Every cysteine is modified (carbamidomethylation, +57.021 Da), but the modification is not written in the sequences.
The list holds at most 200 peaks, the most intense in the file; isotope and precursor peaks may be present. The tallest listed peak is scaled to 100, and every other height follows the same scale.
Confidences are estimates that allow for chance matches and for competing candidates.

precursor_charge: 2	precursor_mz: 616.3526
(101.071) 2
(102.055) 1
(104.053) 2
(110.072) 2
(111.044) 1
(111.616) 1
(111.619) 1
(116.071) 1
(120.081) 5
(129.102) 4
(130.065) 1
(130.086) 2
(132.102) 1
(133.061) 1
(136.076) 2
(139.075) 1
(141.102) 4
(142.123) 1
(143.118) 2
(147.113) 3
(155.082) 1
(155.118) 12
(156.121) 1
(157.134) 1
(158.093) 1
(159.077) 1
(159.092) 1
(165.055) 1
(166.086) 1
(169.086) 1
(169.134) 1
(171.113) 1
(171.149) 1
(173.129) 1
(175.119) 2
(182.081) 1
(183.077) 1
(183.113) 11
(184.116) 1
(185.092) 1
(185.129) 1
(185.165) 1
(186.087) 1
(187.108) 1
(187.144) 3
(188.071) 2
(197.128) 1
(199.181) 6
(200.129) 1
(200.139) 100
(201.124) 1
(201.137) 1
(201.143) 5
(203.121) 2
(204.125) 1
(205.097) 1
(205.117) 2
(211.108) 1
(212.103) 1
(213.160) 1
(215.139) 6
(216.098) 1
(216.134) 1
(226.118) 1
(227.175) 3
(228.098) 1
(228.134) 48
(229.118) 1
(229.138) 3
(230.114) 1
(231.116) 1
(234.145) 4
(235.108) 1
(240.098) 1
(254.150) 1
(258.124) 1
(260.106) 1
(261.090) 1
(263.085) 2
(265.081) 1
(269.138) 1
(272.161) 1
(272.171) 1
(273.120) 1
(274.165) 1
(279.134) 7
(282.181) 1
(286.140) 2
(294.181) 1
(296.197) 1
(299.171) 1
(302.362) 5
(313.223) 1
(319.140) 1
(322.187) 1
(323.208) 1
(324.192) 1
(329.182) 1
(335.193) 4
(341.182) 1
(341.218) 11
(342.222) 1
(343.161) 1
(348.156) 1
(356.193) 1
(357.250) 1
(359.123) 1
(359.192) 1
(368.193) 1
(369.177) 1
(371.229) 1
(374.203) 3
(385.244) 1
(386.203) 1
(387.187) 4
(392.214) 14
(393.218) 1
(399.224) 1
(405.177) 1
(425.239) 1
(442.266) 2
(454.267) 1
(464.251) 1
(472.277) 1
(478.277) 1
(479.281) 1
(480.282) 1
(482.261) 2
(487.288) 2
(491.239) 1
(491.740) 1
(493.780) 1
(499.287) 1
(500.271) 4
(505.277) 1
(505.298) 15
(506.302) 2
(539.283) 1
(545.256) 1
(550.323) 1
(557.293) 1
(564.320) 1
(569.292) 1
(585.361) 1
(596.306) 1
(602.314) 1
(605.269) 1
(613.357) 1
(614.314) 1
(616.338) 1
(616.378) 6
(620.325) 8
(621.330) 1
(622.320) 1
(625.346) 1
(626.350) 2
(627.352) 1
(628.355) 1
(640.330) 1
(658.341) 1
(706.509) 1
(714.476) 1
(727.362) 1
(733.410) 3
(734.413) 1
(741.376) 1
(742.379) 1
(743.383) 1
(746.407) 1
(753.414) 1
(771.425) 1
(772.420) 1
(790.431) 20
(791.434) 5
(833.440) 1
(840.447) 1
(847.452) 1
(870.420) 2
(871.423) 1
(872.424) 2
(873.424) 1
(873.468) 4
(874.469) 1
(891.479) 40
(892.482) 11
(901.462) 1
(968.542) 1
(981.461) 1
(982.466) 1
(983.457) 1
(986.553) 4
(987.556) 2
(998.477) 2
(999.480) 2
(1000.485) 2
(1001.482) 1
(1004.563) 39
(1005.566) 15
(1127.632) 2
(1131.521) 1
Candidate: NIITGLDIGTSK
Match confidence: 90%
Chemical formula: C53H94N14O19
Cleavages seen: 10 of 11
Protein match: Cell division protein FtsA (ftsA, A0AAN5P865)
Protein positions: 8-19
Observed mass: 1230.691 Da
Order taken from the database: N1-I2
Assignments: [(147.11, "y1"), (234.15, "y2"), (335.19, "y3"), (392.21, "y4"), (505.30, "y5"), (620.33, "y6"), (733.41, "y7"), (790.43, "y8"), (891.48, "y9"), (1004.56, "y10"), (228.13, "b2"), (341.22, "b3"), (442.27, "b4"), (499.29, "b5"), (129.10, "y1-H2O"), (130.09, "y1-NH3"), (216.13, "y2-H2O"), (374.20, "y4-H2O"), (487.29, "y5-H2O"), (602.31, "y6-H2O"), (772.42, "y8-H2O"), (873.47, "y9-H2O"), (986.55, "y10-H2O"), (493.78, "y10-H2O²⁺"), (550.32, "y11-H2O²⁺"), (211.11, "b2-NH3"), (323.21, "b3-H2O"), (324.19, "b3-NH3"), (425.24, "b4-NH3"), (482.26, "b5-NH3"), (200.14, "a2"), (313.22, "a3"), (143.12, "int(GL-CO)"), (159.08, "int(TG)"), (171.11, "int(GL)"), (187.14, "int(IT-CO)"), (197.13, "int(IT-H2O)"), (199.18, "int(II-CO)"), (201.12, "int(LD-CO)"), (215.14, "int(IT)"), (227.18, "int(II)"), (229.12, "int(LD)"), (254.15, "int(ITG-H2O)"), (272.16, "int(ITG)"), (286.14, "int(GLD)"), (359.19, "int(IGTS)"), (385.24, "int(IITG)"), (387.19, "int(TGLD)"), (399.22, "int(GLDI)"), (201.14, "a2 isotope"), (229.14, "b2 isotope"), (342.22, "b3 isotope"), (393.22, "y4 isotope"), (506.30, "y5 isotope"), (621.33, "y6 isotope"), (734.41, "y7 isotope"), (791.43, "y8 isotope"), (874.47, "y9-H2O isotope"), (892.48, "y9 isotope"), (987.56, "y10-H2O isotope"), (1005.57, "y10 isotope")]

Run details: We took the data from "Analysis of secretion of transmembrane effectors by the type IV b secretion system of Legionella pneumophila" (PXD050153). Species of origin: Legionella pneumophila. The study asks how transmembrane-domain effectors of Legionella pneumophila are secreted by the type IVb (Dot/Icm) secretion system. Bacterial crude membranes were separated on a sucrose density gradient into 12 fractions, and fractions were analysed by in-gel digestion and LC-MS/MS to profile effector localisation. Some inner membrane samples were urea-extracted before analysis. Proteolysis was carried out with trypsin. The instrument in this experiment was Q Exactive; ions were fragmented by HCD.